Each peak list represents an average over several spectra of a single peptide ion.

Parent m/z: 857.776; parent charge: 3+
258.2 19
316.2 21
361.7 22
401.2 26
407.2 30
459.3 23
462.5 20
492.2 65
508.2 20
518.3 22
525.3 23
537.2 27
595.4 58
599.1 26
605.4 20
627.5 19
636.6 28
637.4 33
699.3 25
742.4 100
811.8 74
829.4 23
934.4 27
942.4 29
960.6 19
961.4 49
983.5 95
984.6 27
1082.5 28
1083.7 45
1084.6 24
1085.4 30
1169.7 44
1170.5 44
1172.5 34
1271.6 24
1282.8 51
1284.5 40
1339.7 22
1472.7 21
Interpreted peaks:
m/z 407.2: y3
m/z 508.2: y4
m/z 595.4: y5
m/z 742.4: y6
m/z 983.5: y8
m/z 1082.5: y9
m/z 1169.7: y10
m/z 1282.8: y11
m/z 258.2: b3
m/z 961.4: b10
m/z 1271.6: b14-18
m/z 636.6: b14-18(2+)
m/z 492.2: y8(2+) or a5
m/z 984.6: y8 M+1
Best candidate: AGEYVDLGGVAGTVLSVQIFSTTMR
ID confidence: strong, 90%
Alternative assignments: nothing close
PTMs: none; Theoretical neutral mass: 2570.3050 Da; Protein match: Small-conductance mechanosensitive channel (mscS, P0C0S1); Residues: 132-156; Residues whose order the peaks leave open: A1-E3, Y4-V10, A11-V14, Q18-I19, T23-R25

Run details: Material from Escherichia coli was analysed. Fragmentation was carried out by HCD. Fragment masses are of low resolution, good to about 0.5 m/z.